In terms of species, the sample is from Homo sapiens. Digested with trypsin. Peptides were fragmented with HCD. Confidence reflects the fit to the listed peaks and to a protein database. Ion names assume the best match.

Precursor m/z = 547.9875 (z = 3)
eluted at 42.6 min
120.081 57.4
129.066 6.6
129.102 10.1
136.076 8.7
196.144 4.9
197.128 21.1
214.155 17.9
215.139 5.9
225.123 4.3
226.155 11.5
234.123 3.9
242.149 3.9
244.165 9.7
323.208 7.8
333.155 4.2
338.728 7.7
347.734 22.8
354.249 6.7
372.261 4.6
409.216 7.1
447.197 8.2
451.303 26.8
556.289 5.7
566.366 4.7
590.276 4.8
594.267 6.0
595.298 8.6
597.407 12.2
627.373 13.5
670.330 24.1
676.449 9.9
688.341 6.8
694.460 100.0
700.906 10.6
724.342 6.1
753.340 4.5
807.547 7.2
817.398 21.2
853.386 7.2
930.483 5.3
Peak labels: 120.081 = imm F, 129.102 = y(1)-H2O, 214.155 = a(2), 225.123 = b(2)-NH3, 226.155 = y(2)-H2O, 242.149 = b(2), 244.165 = y(2), 323.208 = int(PPK), 333.155 = int(FGQ), 347.734 = y(6) 2+, 354.249 = y(3)-H2O, 372.261 = y(3), 447.197 = int(FGQN), 451.303 = int(PPKK), 556.289 = b(5)-H2O, 597.407 = y(5), 627.373 = y(11) 2+, 670.330 = b(6)-H2O, 688.341 = b(6), 694.460 = y(6), 700.906 = y(12) 2+, 807.547 = y(7), 817.398 = b(7)-H2O, 930.483 = b(8)-H2O
Sequences that fit:
1. QIFGQNFIPPKKPK | very strong
PTMs: none; Formula: C79H124N20O18; Intensity explained: 77%; Species: Homo sapiens